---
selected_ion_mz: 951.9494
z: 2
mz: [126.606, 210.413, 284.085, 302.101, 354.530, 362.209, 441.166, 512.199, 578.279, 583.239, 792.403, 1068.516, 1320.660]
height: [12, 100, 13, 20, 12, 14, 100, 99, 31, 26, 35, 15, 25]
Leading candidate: (-17.03)-QVDDAASDLNVTLTDSQK - 90%
Modifications: cyclisation to pyroglutamate on the N-terminus
Elemental formula: C78H127N21O34
Monoisotopic mass: 1901.8854 Da
Intensity explained: 70%
Bond coverage: 6 of 17
Protein: Uncharacterized protein YpuA (ypuA, P31847)
Location: 210-227
Observed mass: 1901.884 Da
Peak identities:
302.101,internal-DDA
362.209,y3
441.166,b4
512.199,b5
578.279,y5
583.239,b6
792.403,y7
1320.660,y12

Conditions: This sample is of Bacillus subtilis subsp. subtilis str. 168 origin. Experimental condition: strain: 168. Protein digestion was performed with trypsin. Spectra were acquired on Q Exactive.